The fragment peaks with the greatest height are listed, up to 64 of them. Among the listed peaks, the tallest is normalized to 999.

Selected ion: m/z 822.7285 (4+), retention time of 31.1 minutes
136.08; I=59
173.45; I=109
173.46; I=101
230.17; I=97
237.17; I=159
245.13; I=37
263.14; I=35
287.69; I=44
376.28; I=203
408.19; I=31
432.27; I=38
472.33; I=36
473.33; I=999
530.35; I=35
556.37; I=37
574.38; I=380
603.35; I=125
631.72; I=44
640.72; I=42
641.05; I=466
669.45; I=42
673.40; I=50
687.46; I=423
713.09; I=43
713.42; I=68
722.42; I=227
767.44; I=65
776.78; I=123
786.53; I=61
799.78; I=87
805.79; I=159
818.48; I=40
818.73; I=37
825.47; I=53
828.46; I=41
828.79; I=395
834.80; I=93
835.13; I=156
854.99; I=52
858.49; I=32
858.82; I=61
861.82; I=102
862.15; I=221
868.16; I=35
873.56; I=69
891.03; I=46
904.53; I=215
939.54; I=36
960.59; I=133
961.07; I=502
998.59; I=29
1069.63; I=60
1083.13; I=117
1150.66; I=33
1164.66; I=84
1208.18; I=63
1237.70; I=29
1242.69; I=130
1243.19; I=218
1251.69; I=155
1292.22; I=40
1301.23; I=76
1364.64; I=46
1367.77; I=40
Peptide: (+229.16)-K(+229.16)FETEEEK(+229.16)VLPFYSSVLTPK(+229.16)
ID confidence: almost certain, 99%
PTMs: a TMT 6/10/11-plex tag on the N-terminus, a TMT 6/10/11-plex tag on K1, a TMT 6/10/11-plex tag on K8 and a TMT 6/10/11-plex tag on K20
Elemental formula: C143[13C]16H251N27[15N]4O42
Theoretical neutral mass: 3286.8876 Da
Matched intensity: 76%
Bonds covered: 13 of 19
From protein: Dynein regulatory complex subunit 2 (CCDC65, Q8IXS2)
Protein positions: 355-374
Neutral mass: 3286.885 Da
Order not fixed by the main ion series: K1-E3, T4-K8
Peak annotations: 136.08 (immonium Y) | 230.17 (intact tag) | 237.17 (y(2)++) | 245.13 (PF internal) | 287.69 (y(3)++) | 376.28 (y(1)) | 408.19 (PFY internal) | 432.27 (b(3)++) | 473.33 (y(2)) | 556.37 (y(3)-H2O) | 574.38 (y(3)) | 603.35 (b(9)+++) | 641.05 (b(10)+++) | 669.45 (y(4)-H2O) | 673.40 (b(11)+++) | 687.46 (y(4)) | 722.42 (b(12)+++) | 776.78 (b(13)+++) | 786.53 (y(5)) | 805.79 (b(14)+++) | 818.48 (p-NH3++++) | 818.73 (p-NH3++++ 13C) | 834.80 (b(15)+++) | 835.13 (b(15)+++ 13C) | 854.99 (b(8)++) | 873.56 (y(6)) | 904.53 (b(9)++) | 960.59 (y(7)) | 961.07 (b(10)++) | 1083.13 (b(12)++) | 1164.66 (b(13)++) | 1208.18 (b(14)++) | 1242.69 (b(15)-H2O++) | 1243.19 (b(15)-NH3++) | 1251.69 (b(15)++) | 1292.22 (b(16)-H2O++) | 1301.23 (b(16)++) | 1367.77 (y(10))

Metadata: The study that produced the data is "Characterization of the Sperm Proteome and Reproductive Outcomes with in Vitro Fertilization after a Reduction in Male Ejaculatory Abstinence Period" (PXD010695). Material from Homo sapiens was analysed. Experimental condition: material: sperm from semen; clinical group: normal. The enzyme used for digestion was trypsin. Mass spectrometer: Orbitrap Fusion. Fragmentation method: HCD.